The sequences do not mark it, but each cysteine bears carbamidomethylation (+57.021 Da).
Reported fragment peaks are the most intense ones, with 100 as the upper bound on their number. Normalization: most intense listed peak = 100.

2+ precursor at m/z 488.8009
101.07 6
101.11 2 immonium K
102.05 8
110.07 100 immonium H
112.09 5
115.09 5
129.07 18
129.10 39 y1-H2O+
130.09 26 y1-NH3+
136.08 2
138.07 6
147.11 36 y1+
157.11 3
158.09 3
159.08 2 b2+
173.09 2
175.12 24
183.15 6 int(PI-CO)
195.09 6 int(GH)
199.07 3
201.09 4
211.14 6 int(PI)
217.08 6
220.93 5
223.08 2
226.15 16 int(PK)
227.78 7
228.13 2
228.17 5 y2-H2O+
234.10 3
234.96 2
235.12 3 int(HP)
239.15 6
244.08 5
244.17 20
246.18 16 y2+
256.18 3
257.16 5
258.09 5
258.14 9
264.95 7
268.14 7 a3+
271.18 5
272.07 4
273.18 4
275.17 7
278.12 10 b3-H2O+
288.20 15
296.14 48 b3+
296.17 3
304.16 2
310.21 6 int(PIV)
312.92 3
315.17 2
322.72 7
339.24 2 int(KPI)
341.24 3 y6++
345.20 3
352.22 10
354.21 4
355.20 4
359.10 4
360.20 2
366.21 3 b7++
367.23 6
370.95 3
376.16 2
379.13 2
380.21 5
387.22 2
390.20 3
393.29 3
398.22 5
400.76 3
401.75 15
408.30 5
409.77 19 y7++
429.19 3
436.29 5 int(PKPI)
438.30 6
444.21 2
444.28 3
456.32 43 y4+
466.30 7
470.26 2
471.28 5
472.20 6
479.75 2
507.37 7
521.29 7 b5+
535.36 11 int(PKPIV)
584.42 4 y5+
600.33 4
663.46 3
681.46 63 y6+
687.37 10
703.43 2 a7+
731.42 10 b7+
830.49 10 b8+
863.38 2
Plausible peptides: {"TGHPKPIVK": 0.99}
Modifications: none | Formula: C45H77N13O11 | Precursor mass error: +0.7 ppm | Share of listed intensity explained: 58% | Cleavages seen: 6 of 8 | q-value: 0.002 | Cleavage: one end was not made by the enzyme | Stretches of unproven order: T1-G2, P6-I7

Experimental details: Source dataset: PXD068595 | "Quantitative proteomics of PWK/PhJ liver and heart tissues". The sample derives from Mus musculus. The proteins were cleaved with trypsin. MS/MS on Orbitrap Exploris 480, fragmentation by HCD.